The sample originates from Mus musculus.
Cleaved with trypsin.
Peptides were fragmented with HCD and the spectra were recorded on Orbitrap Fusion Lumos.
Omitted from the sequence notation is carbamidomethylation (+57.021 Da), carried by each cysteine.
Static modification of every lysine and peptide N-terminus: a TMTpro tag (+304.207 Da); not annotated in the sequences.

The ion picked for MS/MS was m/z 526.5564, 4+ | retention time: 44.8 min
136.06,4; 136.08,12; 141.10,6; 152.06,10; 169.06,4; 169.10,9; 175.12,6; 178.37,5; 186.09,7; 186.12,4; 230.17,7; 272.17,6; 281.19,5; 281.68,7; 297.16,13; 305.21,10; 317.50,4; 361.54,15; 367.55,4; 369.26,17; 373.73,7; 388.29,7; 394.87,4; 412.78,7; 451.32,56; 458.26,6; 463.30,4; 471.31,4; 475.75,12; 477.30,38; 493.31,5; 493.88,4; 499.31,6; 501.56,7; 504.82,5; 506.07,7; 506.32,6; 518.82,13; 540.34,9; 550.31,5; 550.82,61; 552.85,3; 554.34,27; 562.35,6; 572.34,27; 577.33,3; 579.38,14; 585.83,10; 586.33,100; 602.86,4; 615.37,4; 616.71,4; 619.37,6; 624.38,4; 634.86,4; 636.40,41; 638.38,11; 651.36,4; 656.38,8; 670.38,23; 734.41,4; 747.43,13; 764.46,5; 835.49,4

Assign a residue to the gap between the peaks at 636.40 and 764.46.
It works out to 128.06, which fits glutamine (Q) (residue mass 128.06).

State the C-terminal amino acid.
Lysine, symbol K.

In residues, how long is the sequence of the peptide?
Number of residues: 11.

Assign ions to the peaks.
- 451.32: y(1)+
- 579.38: y(2)+
- 636.40: y(3)+
- 764.46: y(4)+
- 835.49: y(5)+
- 369.26: b(1)++
- 412.78: b(2)++
- 477.30: b(3)++
- 550.82: b(4)++
- 586.33: b(5)++
- 634.86: b(6)++
- 670.38: b(7)++
- 734.41: b(8)++
- 562.35: y(2)-NH3+
- 281.68: y(2)-NH3++
- 619.37: y(3)-NH3+
- 747.43: y(4)-NH3+
- 458.26: y(6)-NH3++
- 577.33: b(5)-H2O++
- 141.10: int AP-CO
- 169.10: int AP
- 186.09: int QG
- 297.16: int PAQ
- 305.21: whole tag

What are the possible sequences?
KSEM[Oxidation]APAQGQK
ID confidence: 0.99